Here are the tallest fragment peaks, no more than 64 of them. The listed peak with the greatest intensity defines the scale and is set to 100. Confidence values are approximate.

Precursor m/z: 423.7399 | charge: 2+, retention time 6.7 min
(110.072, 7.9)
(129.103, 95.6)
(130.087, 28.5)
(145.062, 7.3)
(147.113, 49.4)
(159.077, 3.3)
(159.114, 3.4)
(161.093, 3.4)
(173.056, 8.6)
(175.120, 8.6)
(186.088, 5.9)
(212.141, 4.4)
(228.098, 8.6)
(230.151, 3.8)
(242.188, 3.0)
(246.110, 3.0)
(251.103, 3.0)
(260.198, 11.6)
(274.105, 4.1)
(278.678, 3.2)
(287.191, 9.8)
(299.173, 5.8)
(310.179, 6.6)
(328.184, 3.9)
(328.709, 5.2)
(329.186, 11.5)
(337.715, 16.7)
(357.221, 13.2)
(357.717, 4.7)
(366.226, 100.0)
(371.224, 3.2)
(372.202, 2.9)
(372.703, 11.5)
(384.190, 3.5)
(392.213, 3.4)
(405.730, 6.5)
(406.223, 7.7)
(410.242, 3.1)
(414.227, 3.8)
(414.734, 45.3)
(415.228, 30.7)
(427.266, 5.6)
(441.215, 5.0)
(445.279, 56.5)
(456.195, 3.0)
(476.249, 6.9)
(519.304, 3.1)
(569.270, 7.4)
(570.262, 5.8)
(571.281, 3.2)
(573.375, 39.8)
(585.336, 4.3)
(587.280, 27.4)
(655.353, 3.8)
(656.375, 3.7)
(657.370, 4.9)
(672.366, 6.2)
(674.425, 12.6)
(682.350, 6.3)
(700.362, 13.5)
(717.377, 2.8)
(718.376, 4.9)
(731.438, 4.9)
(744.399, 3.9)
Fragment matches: 147.11 y1, 260.20 y2, 445.28 y4, 573.38 y5, 287.19 y5(2+), 674.43 y6, 337.72 y6(2+), 731.44 y7, 366.23 y7(2+), 173.06 b2, 274.11 b3, 587.28 b6, 700.36 b7, 129.10 y1-18, 130.09 y1-17, 242.19 y2-18, 427.27 y4-18, 278.68 y5-17(2+), 328.71 y6-18(2+), 357.22 y7-18(2+), 384.19 b4-18, 441.22 b5-18, 569.27 b6-18, 682.35 b7-18, 145.06 a2, 246.11 a3, 672.37 a7, 414.73 p-18(2+), 415.23 p-17(2+), 159.08 GT internal, 186.09 GQ internal, 212.14 TK-18 internal, 230.15 TK internal, 299.17 GQL internal
First choice: DGTKGQLK
How sure: confident, 99%
Formula: C35H63N11O13; Calculated mass: 845.4607 Da; Precursor error: +5.4 ppm; Bonds covered: 6 of 7; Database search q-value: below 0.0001; Organism: Methanococcus maripaludis; Order not fixed by the main ion series: G5-Q6

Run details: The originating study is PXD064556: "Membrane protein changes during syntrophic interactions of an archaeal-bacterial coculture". Organisms in this study: Nitratidesulfovibrio vulgaris str. Hildenborough and Methanococcus maripaludis S2. Sample details: material: whole cells; medium: CCMA medium, anaerobic, 37 °C; time: stationary phase. enzyme=trypsin. The fragmentation method was HCD, and the measurements were made on Orbitrap Exploris 480.